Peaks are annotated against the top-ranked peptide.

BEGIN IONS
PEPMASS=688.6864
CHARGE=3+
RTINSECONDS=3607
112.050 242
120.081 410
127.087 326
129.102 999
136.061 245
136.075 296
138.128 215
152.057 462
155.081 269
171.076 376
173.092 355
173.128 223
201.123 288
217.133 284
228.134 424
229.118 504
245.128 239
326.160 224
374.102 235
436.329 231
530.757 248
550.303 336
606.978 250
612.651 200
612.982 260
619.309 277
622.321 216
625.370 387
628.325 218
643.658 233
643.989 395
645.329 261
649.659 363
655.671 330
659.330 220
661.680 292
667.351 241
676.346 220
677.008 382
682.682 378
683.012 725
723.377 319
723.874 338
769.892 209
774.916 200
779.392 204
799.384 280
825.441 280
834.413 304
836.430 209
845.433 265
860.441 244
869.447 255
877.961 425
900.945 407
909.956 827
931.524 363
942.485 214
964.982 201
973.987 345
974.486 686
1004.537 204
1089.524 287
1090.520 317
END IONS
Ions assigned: 619.309 [y5+]; 1004.537 [y9+]; 530.757 [b9++]; 659.330 [b12++]; 723.377 [b13++]; 845.433 [b15++]; 909.956 [b16++]; 973.987 [b17++]; 228.134 [y2-H2O+]; 229.118 [y2-NH3+]; 374.102 [b3-H2O+]; 799.384 [b7-H2O+]; 836.430 [b15-H2O++]; 900.945 [b16-H2O++]; 964.982 [b17-H2O++]; 667.351 [p-CH4SO+++]; 682.682 [p-H2O+++]; 683.012 [p-NH3+++]; 120.081 [F immonium]; 723.874 [b13++ 13C]; 974.486 [b17++ 13C]
Suggested sequence: EDM[+15.9949]VRLGKDSGLKPFEQV (0.90)
Modified residues: oxidation on M3; Bond coverage: 6 of 17; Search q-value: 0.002; Protein: Long-chain-fatty-acid--CoA ligase 1 (ACSL1, P33121); Organism: Homo sapiens; Measured neutral mass: 2063.037 Da

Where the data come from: Species of origin: Homo sapiens. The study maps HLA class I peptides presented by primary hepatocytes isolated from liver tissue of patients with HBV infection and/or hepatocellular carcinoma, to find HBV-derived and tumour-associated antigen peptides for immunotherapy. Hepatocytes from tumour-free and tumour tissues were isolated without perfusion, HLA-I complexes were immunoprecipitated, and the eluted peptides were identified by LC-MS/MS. Sample conditions: extract: HLA-I bound peptides (immunoprecipitation). The peptides under study were measured in the absence of a protease digestion step. Mass spectrometer Orbitrap Fusion Lumos, fragmentation HCD.